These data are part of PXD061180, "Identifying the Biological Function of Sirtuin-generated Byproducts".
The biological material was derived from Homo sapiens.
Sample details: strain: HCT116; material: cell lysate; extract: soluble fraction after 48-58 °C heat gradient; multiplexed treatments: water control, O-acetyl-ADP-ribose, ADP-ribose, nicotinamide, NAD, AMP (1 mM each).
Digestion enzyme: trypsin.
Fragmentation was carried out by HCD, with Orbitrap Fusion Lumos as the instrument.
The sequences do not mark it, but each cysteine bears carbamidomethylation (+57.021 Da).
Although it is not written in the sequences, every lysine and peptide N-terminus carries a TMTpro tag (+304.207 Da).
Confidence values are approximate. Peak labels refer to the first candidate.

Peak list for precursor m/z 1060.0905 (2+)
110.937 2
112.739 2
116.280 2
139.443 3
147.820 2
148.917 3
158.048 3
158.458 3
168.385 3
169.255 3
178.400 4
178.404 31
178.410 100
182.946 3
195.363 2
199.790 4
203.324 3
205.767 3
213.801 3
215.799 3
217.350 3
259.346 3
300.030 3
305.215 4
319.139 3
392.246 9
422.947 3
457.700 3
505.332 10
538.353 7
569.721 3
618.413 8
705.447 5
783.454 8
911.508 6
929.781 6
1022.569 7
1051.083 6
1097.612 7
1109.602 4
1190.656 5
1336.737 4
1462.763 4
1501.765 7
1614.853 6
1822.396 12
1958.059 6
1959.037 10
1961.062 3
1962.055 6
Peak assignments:
505.332,b2+
392.246,b1+
783.454,y5+
618.413,b3+
1097.612,y8+
538.353,y2+
1022.569,b7+
1501.765,y12+
1614.853,y13+
911.508,y6+
1051.083,precursor-H2O++
705.447,b4+
1190.656,b9-H2O+
1109.602,b8+
1462.763,b12-H2O+
1336.737,b10+
305.215,cleaved tag
Ranked matches:
* SIISSTESVQGSTSK (confident)
Mods: only the fixed ones; Formula: C77[13C]14H157N19[15N]4O33; Calculated mass: 2118.1665 Da; Cleavages seen: 9 of 14; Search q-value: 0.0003; From protein: Heat shock protein 75 kDa, mitochondrial (TRAP1, Q12931)